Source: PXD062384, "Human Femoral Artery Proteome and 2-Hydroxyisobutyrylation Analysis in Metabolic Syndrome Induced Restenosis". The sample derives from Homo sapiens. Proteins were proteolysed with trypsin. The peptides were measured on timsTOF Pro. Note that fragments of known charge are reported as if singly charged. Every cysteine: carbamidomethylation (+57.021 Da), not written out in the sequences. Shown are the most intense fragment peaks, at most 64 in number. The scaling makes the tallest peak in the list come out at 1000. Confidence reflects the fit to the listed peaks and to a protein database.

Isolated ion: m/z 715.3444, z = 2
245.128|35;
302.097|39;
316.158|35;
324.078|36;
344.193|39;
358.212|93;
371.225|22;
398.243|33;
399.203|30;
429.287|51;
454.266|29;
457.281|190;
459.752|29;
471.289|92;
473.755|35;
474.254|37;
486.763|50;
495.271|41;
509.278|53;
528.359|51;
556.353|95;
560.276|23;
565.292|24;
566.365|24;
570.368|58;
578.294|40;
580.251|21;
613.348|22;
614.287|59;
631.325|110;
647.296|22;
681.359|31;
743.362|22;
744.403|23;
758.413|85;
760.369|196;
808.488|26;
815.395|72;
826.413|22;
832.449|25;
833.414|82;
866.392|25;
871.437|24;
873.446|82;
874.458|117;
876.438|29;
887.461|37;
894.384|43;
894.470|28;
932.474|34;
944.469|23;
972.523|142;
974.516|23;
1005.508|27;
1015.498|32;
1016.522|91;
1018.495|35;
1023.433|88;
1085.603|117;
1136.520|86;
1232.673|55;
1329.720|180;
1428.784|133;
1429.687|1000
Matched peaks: 302.097 is b3, 866.392 is a9, 894.384 is b9, 944.469 is y8, 1015.498 is y9, 1023.433 is b10, 1136.520 is b11, 1429.687 is p
Proposed peptide: GDELADSALEIFK and a sodium ion in place of a proton (+21.982 Da), position not fixed by the fragments
Match probability: 0.40
Neutral mass: 1428.674 Da